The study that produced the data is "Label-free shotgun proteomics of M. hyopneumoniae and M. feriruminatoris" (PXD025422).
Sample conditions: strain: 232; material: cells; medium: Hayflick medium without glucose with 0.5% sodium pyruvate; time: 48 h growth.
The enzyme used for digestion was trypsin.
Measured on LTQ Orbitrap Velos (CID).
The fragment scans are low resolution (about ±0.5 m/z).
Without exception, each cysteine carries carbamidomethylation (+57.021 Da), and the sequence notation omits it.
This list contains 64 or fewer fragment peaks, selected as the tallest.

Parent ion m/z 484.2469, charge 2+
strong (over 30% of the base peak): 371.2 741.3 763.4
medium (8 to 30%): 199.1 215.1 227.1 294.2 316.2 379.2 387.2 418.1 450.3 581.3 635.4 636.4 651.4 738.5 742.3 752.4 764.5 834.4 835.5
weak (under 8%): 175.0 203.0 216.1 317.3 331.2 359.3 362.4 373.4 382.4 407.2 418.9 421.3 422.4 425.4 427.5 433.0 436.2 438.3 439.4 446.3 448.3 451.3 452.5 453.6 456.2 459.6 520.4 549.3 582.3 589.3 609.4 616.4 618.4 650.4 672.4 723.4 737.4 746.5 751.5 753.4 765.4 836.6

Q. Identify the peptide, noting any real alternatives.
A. LICMAGFR [99%]

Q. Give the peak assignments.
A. y1 175.0, y3 379.2, y4 450.3, y5 581.3, y6 741.3, y6^2 371.2, b2 227.1, b3 387.2, b5 589.3, a2 199.1, a3 359.3, y4 iso1 451.3, y5 iso1 582.3, y6 iso1 742.3

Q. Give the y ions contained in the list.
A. y1, y3, y4, y5 and y6.

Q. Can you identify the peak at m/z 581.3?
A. m/z 581.3 is due to y5, that is, the last 5 residues (MAGFR), charge 1+.

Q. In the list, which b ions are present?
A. b2, b3 and b5.

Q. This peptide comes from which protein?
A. 2,3-bisphosphoglycerate-independent phosphoglycerate mutase (gpmI, Q5ZZU2, Mesomycoplasma hyopneumoniae), residues 322 to 329.